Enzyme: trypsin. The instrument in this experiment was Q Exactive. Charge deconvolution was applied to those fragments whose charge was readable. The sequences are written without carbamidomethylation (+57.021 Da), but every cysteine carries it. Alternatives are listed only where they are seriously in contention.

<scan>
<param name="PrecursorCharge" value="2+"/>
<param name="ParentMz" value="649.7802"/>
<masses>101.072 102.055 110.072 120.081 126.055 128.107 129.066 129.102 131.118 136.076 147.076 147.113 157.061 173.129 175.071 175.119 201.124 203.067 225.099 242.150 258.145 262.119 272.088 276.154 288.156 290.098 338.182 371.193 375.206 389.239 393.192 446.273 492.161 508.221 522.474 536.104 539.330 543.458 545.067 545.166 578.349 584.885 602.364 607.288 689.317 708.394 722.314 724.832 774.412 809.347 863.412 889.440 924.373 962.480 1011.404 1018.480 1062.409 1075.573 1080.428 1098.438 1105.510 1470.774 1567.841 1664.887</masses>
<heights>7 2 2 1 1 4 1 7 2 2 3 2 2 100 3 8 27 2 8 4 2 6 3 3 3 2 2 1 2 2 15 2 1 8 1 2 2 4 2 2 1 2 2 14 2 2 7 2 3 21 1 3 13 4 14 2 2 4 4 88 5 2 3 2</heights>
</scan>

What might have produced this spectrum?
  TVSSDSDVDSMR	firm

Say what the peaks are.
a2 at 173.129, y10 at 1098.438, b2 at 201.124, y7 at 809.347, y3 at 393.192, y9 at 1011.404, y5 at 607.288, y8 at 924.373, y1 at 175.119, y4 at 508.221, y6 at 722.314, y10-18 at 1080.428, SS internal at 175.071, b3 at 288.156, SS-28 internal at 147.076, SSD-18 internal at 272.088, SS-18 internal at 157.061, SSD internal at 290.098, SD internal at 203.067

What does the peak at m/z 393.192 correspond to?
The peak at m/z 393.192 is assigned to y3, which represents the last 3 residues (SMR), charge 1+.